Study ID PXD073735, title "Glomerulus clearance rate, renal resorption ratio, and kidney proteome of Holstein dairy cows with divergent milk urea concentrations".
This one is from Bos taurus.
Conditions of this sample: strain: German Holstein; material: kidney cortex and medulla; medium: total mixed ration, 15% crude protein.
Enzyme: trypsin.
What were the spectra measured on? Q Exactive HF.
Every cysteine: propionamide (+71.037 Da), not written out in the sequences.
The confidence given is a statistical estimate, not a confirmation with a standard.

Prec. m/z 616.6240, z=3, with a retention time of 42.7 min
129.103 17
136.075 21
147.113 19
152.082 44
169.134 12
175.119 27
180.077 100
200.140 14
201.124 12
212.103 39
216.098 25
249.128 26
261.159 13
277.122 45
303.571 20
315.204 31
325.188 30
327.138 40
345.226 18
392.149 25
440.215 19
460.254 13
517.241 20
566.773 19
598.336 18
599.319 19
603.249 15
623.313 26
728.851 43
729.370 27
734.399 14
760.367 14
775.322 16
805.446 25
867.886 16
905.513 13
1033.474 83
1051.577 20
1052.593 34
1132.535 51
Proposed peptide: IM[Dioxidation]DPNIVGSEHYDVAR
Match confidence: probable, 90%
Also possible: none close
Molecular formula: C78H122N22O28S | Monoisotopic mass: 1846.8520 Da | Bonds covered: 11 of 15 | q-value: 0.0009 | Neutral mass: 1846.850 Da | Stretches of unproven order: P4-N5, G8-E10, V14-A15
Fragment assignments:
136.075  immonium Y
175.119  y1
212.103  internal-PN
249.128  a2
277.122  b2
325.188  internal-PNI
345.226  y3
392.149  b3
440.215  internal-DPNI
460.254  y4
517.241  y9^2
566.773  y10^2
603.249  b5
623.313  y5
728.851  y13^2
760.367  y6
867.886  y15^2
1033.474  y9
1132.535  y10